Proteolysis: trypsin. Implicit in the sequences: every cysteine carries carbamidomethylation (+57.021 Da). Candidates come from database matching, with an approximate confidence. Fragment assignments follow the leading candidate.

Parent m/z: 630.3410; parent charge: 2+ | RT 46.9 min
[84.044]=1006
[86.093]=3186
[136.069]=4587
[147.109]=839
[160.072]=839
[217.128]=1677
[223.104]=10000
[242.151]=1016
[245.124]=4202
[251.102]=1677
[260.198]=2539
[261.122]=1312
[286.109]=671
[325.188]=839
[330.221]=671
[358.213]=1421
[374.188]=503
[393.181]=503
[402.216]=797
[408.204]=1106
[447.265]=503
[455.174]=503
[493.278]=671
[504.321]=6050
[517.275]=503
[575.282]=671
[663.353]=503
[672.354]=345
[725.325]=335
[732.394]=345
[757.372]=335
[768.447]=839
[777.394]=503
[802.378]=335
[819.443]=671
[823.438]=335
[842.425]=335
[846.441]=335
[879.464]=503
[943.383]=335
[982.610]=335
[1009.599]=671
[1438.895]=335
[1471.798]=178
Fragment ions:
Imm-Q-NH3	84.044
y1	147.109
a2	223.104
internal-LQ	242.151
b2	251.102
y2	260.198
internal-YP	261.122
internal-PFI	358.213
internal-QTY	393.181
y4	504.321
b5-H2O	575.282
y6	768.447
y7-NH3	879.464
y8	1009.599
Possible peptides:
- SYLQTYPFIK: confident, 99%
Modified residues: none | Calculated monoisotopic mass: 1258.6598 Da | Precursor mass error: +6.1 ppm | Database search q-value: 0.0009 | Observed mass: 1258.667 Da | Order not fixed by the main ion series: S1-Y2, L3-Q4, T5-Y6, P7-F8